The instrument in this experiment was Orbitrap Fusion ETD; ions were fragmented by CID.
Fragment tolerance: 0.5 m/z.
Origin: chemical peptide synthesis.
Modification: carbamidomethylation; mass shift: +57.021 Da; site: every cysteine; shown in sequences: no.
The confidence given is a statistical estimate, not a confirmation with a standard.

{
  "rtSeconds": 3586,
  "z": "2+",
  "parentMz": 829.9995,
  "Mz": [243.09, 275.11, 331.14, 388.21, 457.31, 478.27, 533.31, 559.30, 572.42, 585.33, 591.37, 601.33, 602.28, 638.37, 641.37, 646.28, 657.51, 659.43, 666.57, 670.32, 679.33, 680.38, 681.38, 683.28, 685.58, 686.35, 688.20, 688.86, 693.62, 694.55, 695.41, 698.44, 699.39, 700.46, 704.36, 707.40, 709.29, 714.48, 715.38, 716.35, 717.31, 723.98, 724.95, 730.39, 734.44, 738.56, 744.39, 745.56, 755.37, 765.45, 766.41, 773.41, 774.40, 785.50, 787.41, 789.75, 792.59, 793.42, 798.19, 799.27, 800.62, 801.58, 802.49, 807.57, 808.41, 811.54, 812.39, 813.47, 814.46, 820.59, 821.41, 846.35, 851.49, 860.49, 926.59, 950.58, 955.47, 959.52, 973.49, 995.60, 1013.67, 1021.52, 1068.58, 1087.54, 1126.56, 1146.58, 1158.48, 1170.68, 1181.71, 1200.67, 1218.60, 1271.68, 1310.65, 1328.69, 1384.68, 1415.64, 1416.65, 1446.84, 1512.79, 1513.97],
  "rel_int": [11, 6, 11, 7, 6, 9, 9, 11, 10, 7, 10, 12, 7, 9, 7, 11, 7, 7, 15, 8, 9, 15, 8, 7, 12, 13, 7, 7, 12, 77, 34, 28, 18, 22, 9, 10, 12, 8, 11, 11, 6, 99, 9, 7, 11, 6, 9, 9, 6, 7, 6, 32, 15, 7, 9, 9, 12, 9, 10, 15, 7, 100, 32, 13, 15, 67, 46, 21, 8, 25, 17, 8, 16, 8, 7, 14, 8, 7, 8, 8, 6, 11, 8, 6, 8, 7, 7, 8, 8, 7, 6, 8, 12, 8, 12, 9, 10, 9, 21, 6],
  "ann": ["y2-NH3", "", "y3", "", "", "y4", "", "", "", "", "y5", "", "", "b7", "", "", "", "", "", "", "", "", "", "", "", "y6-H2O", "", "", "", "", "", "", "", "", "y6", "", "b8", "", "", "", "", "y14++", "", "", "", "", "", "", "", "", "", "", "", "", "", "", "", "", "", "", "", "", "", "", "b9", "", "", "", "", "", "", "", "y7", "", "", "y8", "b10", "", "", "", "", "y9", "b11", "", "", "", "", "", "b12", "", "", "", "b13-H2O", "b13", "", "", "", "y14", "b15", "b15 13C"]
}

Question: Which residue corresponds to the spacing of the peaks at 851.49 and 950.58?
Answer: Here the gap is 99.09, a match for valine (V) with its residue mass of 99.07.

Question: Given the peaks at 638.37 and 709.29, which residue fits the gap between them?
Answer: For a gap of 70.92, the match is alanine (A), with residue mass 71.04.

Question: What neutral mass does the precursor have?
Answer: The value is 1657.984 Da, the product of (m/z − 1.00728) and 2.

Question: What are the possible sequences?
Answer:
1. VLPASGLAVFLIM(ox)ALK | 99%

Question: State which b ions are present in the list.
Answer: b7, b8, b9, b10, b11, b12, b13 and b15.

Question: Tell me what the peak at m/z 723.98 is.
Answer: That peak, m/z 723.98, is y14++: the last 14 residues (PASGLAVFLIMALK), charge 2+.

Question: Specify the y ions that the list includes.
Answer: y3, y4, y5, y6, y7, y8, y9 and y14.